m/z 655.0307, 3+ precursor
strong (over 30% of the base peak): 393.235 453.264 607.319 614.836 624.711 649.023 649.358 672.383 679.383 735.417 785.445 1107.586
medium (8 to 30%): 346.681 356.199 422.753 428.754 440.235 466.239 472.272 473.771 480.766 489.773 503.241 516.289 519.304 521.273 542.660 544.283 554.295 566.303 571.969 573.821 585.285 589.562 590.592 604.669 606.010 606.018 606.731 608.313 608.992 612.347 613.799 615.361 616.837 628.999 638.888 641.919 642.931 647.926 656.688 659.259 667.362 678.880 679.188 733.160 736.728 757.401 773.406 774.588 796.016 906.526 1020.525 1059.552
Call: RTQGTKIASDGLKGRVFE (secure)
PTMs: none
Formula: C84H143N27O27
Mass error: +2.8 ppm
Bonds covered: 9 of 17
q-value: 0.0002
From protein: Small ribosomal subunit protein eS1 (Rps3a, P97351)
Position in protein: 51-68
Neutral mass: 1962.070 Da
Order not fixed by the main ion series: R1-T5, G11-L12, G14-R15, V16-E18
Explained peaks: y5 607.319, y6 735.417, y8++ 453.264, y10 1107.586, y10++ 554.295, b5 544.283, b6 672.383, b7++ 393.235, b8++ 428.754, b9++ 472.272, b12++ 614.836, b13++ 678.880, b15++ 785.445, b10-NH3++ 521.273, a5 516.289, precursor-H2O+++ 649.023, precursor-NH3+++ 649.358, b13++ 13C 679.383

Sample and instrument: Species of origin: Mus musculus. Conditions of this sample: material: liver; extract: endogenous peptide extract. No protease digestion was performed before the peptides were measured. The measurements were made on timsTOF HT.